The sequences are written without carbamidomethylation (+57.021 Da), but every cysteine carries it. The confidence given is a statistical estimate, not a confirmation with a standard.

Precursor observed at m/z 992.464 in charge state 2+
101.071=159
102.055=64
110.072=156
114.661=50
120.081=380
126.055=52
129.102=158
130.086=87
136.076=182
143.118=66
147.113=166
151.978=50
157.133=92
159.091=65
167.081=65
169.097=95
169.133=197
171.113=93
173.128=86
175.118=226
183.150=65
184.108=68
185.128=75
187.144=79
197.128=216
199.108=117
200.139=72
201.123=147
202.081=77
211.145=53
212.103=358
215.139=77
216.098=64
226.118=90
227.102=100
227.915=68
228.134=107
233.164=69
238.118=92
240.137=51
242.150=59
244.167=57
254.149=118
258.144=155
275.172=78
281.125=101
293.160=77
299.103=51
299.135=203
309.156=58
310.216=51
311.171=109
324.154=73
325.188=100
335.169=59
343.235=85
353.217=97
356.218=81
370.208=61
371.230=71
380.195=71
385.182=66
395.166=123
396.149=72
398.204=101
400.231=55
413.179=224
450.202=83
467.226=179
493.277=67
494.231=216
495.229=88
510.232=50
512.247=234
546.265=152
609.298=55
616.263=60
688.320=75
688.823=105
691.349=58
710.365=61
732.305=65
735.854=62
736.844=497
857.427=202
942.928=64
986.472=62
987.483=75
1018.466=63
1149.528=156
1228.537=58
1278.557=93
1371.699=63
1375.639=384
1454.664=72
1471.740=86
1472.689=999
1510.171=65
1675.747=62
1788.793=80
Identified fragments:
m/z 175.118: y1 +R
m/z 710.365: y5
m/z 857.427: y6 +F
m/z 986.472: y7 +E
m/z 1149.528: y8 +Y
m/z 1278.557: y9 +E
m/z 1375.639: y10 +P
m/z 688.320: y10^2
m/z 1472.689: y11 +P
m/z 736.844: y11^2
m/z 942.928: y15^2
m/z 197.128: b2 +VP
m/z 311.171: b3 +N
m/z 398.204: b4 +S
m/z 512.247: b5 +N
m/z 609.298: b6 +P
m/z 546.265: y4-NH3
m/z 1454.664: y11-H2O
m/z 293.160: b3-H2O
m/z 380.195: b4-H2O
m/z 494.231: b5-H2O
m/z 169.133: a2
m/z 370.208: a4
m/z 143.118: int(GL-CO)
m/z 171.113: int(GL)
m/z 184.108: int(PN-CO)
m/z 199.108: int(PE-CO)
m/z 202.081: int(NS)
m/z 212.103: int(PN)
m/z 227.102: int(PE)
m/z 281.125: int(PNS-H2O)
m/z 299.135: int(PNS)
m/z 309.156: int(NPP)
m/z 324.154: int(PPE)
m/z 413.179: int(PNSN)
m/z 510.232: int(PNSNP)
m/z 616.263: int(PPEYE)
m/z 102.055: imm(E)
m/z 120.081: imm(F)
m/z 136.076: imm(Y)
m/z 159.091: imm(W)
m/z 688.823: y10^2+i
m/z 987.483: y7+i
Leading candidate: VPNSNPPEYEFFW[+31.9898]GLR - probable
Mods: dioxidation on W13; Calculated mass: 1982.9163 Da; Backbone bonds with an ion: 12 of 15; From protein: Melanoma-associated antigen D2 (MAGED2, Q9UNF1); Protein positions: 431-446; Neutral mass: 1982.913 Da; Stretches of unproven order: F12-L15

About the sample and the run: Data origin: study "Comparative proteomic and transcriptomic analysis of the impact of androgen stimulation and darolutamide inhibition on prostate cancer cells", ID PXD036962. Sample origin: Homo sapiens. The proteins had been digested by trypsin. The measurements used Q Exactive Plus as the mass spectrometer and HCD for fragmentation.